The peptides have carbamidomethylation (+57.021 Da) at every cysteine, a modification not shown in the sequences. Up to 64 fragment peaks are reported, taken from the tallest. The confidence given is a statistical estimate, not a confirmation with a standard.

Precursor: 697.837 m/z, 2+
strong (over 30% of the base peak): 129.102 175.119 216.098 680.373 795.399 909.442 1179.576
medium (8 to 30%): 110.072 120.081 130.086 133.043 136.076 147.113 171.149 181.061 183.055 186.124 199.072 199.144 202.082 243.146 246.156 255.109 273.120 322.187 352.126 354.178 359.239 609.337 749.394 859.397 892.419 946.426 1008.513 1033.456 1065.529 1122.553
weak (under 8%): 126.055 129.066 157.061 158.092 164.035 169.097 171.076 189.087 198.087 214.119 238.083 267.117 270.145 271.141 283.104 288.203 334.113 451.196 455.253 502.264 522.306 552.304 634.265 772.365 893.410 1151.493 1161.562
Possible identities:
#1 SQGGGVNN[Deamidated]ASYLAR	very high
PTMs: deamidation on N8; Share of listed intensity explained: 57%; Bonds covered: 12 of 13; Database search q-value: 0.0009; Protein: Mitochondrial-processing peptidase subunit beta (LOC118271558, A0A2H1VE55); Species: Spodoptera frugiperda; Measured neutral mass: 1393.659 Da
Explained peaks:
175.119	y1
246.156	y2
359.239	y3
522.306	y4
609.337	y5
680.373	y6
795.399	y7
909.442	y8
1008.513	y9
1065.529	y10
1122.553	y11
1179.576	y12
216.098	b2
273.120	b3
158.092	y1-NH3
892.419	y8-NH3
1161.562	y12-H2O
198.087	b2-H2O
199.072	b2-NH3
255.109	b3-H2O
186.124	internal VN-CO
214.119	internal VN
271.141	internal GVN
136.076	imm Y

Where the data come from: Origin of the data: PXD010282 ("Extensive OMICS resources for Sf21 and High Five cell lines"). The study's record names Spodoptera frugiperda and Trichoplusia ni. The sample: strain: Sf21; material: cells; extract: tryptic peptides, high pH reversed-phase prefractionated; method: MaxQuant Andromeda peak list, HCD FTMS. Proteins were subjected to digestion with trypsin. Peaks come from MaxQuant's processed lists, in which most multiply charged fragments are given as 1+.